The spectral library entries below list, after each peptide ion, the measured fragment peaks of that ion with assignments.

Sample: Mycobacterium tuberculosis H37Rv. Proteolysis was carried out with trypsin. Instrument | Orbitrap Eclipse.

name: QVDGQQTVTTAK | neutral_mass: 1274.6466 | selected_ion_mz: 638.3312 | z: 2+
m/z, intensidad, asignación
114.063, 7, 
128.236, 7, 
129.102, 16, y1-18
130.801, 9, 
147.113, 25, y1
149.464, 9, 
155.117, 9, 
160.042, 38, 
166.966, 10, 
181.657, 28, 
182.128, 22, 
183.113, 78, 
186.087, 11, int(GQ)
200.139, 74, a2
211.109, 17, b2-17
218.150, 25, y2
231.146, 12, 
248.572, 12, 
263.071, 17, 
299.932, 11, 
301.114, 19, int(DGQ)
307.464, 11, 
316.798, 13, 
319.198, 33, y3
326.137, 17, b3-17
337.183, 14, 
338.183, 26, 
339.185, 37, 
340.160, 24, 
360.122, 13, 
400.181, 21, b4
420.246, 55, y4
506.767, 19, 
507.259, 19, 
519.317, 15, y5
620.356, 49, y6
629.328, 100, precursor-18^2
673.365, 70, 
731.395, 24, y7-17
748.421, 57, y7
844.433, 26, 
915.464, 18, 
933.498, 30, y9
1012.522, 57, 
1031.493, 16, y10-17
1048.527, 88, y10
1129.552, 18, b11
Assignment confidence: 99%